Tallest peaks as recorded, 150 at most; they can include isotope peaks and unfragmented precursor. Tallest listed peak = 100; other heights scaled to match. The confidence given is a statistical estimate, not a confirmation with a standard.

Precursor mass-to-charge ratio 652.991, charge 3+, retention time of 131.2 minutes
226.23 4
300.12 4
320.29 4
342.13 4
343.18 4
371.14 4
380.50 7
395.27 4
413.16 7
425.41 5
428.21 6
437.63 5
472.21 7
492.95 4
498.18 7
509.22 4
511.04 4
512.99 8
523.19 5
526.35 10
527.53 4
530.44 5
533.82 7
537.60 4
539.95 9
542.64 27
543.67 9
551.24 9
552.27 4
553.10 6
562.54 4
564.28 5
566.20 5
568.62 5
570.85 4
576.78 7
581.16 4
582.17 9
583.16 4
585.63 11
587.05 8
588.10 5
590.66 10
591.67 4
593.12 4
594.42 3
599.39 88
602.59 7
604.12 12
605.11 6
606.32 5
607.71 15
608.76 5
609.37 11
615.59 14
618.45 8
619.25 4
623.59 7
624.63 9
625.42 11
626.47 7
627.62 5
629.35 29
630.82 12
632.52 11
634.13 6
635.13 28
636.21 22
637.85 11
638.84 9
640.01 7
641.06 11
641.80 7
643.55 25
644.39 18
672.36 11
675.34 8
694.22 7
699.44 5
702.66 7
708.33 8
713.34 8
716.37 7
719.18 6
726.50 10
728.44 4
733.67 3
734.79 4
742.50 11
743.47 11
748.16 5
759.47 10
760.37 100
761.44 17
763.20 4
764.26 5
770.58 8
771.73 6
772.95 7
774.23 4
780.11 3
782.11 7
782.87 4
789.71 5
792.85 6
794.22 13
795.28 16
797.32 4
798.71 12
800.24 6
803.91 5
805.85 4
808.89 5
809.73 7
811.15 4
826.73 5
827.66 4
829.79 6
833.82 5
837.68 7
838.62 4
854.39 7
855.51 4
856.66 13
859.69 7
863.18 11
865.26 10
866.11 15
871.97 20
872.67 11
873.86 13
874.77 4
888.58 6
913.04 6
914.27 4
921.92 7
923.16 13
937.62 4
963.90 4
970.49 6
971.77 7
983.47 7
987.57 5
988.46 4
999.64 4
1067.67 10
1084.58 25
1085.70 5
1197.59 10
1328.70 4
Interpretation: TIEQAEALNNIMSELDR[Label:13C(6)15N(4)] - 99%
Modifications: a heavy SILAC label on R17 | Monoisotopic mass: 1955.9498 Da | Intensity explained: 31% | Bond coverage: 7 of 16 | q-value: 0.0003 | Taxon: Staphylococcus aureus | Order taken from the database: T1-I2, E3-E6, A7-L8, S13-R17
Peak assignments: y(5) (629.35); y(6) (760.37); y(8) (987.57); y(9)^2 (551.24); y(11)^2 (643.55); y(15)^2 (871.97); b(6) (672.36); b(8) (856.66); b(10) (1084.58); b(11)^2 (599.39); b(12) (1328.70); y(6)-H2O (742.50); y(15)-H2O^2 (863.18); b(5)-NH3 (526.35); b(7)-NH3 (726.50); b(11)-H2O^2 (590.66); b(11) or y(10)-NH3 (1197.59); b(5)-NH3+i (527.53); y(6)+i (761.44); b(10)+i (1085.70)

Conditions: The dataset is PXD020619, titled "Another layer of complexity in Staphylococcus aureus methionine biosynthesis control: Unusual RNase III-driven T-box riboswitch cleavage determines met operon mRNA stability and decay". The sample under study is from Staphylococcus aureus subsp. aureus str. Newman. For digestion, trypsin was used. Fragmentation = CID. Low-resolution MS/MS; allow 0.5 m/z on fragment masses.